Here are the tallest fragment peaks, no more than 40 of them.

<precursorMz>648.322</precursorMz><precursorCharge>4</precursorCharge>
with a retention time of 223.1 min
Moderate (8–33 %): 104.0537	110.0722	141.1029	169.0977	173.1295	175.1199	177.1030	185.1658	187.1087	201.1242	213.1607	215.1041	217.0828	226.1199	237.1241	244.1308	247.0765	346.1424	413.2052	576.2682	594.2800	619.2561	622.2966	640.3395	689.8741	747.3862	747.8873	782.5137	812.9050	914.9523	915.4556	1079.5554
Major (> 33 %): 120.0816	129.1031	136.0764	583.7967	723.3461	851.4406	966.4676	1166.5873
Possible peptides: {"TDITYPAGFMDVISIDKTGENFR": "high"}
Molecular formula: C115H176N28O38S; Bonds covered: 13 of 22; Protein match: Small ribosomal subunit protein eS4, X isoform (RPS4X, P62701); Protein's organism: Homo sapiens; Stretches of unproven order: T1-D2, I3-Y5, P6-A7, G8-F9, I15-D16, G19-F22
Identified fragments:
  104.0537 imm M
  120.0816 imm F
  136.0764 imm Y
  141.1029 internal PA-CO
  169.0977 internal PA
  173.1295 internal IS-CO
  175.1199 y1
  185.1658 internal VI-CO
  187.1087 internal DV-CO
  201.1242 internal IS
  213.1607 internal VI
  215.1041 internal DV
  217.0828 b2
  226.1199 internal PAG
  244.1308 internal DK
  247.0765 internal MD
  346.1424 internal MDV
  413.2052 b4-H2O
  576.2682 b5-H2O
  583.7967 y10++
  594.2800 b5
  619.2561 internal PAGFMD
  622.2966 y5
  640.3395 y11++
  689.8741 y12++
  723.3461 y6
  747.3862 y13++
  747.8873 y13++ M+1
  812.9050 y14++
  851.4406 y7
  914.9523 y16++
  915.4556 y16++ M+1
  966.4676 b9
  1079.5554 y9
  1166.5873 y10

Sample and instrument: The origin of the sample is Homo sapiens. Recorded for this sample: material: cell line; strain: IOSE397. Protein cleavage by trypsin. MS2 fragmentation method: HCD.